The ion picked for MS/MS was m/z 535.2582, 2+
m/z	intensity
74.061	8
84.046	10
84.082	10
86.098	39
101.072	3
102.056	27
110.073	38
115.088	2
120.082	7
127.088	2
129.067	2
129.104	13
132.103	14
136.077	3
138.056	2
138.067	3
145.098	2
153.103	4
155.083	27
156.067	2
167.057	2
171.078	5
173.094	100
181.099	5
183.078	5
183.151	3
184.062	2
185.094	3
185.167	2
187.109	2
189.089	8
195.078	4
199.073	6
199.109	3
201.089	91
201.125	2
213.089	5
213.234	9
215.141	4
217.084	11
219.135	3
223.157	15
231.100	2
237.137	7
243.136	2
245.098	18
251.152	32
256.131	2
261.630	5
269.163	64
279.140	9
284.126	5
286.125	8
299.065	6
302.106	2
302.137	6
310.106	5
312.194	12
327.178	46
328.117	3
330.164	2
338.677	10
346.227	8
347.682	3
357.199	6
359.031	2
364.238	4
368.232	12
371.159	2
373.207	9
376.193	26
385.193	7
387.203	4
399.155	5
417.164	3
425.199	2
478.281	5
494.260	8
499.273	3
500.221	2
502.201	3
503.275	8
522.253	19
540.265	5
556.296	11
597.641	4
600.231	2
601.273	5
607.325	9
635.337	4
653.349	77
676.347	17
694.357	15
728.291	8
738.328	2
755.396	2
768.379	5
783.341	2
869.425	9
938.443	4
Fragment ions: Imm-T = 74.061, Imm-E-H2O = 84.046, Imm-L/I = 86.098, Imm-E = 102.056, Imm-H = 110.073, PG-CO internal = 127.088, y1+ = 132.103, PG internal = 155.083, a2+ = 173.094, b2-H2O+ = 183.078, DP-CO internal = 185.094, TD-CO internal = 189.089, TD-H2O internal = 199.073, b2+ = 201.089, DP internal = 213.089, TD internal = 217.084, ET internal = 231.100, VH internal = 237.137, y2+ = 269.163, b3-H2O+ = 284.126, PGM internal = 286.125, b3+ = 302.137, y6++ = 327.178, y3+ = 368.232, TDPG internal = 371.159, PGMV internal = 385.193, b4-H2O+ = 399.155, b4+ = 417.164, GMVH internal = 425.199, y4+ = 499.273, PGMVH internal = 522.253, y5+ = 556.296, y6+ = 653.349, y7+ = 768.379, b8-H2O+ = 783.341, y8+ = 869.425
Plausible peptides:
1. AETDPGMVHL: almost certain
Mods: none; Chemical formula: C45H72N12O16S; Calculated mass: 1068.4910 Da; Precursor error: +10.1 ppm; Intensity explained: 64%; Bond coverage: 8 of 9; Protein: CCR4-NOT transcription complex subunit 2 (CNOT2, Q9NZN8); Residues: 367-376; Residues the ladder does not order: A1-E2
Likely also present: HLLNESPM(+15.99)L (2+, m/z 535.28): b2+ = 251.152, y2+ = 279.140, b3+ = 364.238, y3+ = 376.193, b4+ = 478.281, b5+ = 607.325, b6+ = 694.357, b8+ = 938.443

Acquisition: The sample was sourced from Homo sapiens. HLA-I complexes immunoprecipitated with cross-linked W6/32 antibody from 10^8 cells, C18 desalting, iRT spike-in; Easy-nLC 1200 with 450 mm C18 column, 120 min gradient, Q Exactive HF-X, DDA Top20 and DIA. Sample conditions: strain: HAP1; material: cultured cells; extract: HLA class I immunopeptides (W6/32 immunoprecipitation). Enzyme field: none; sample not digested. Fragmentation = HCD.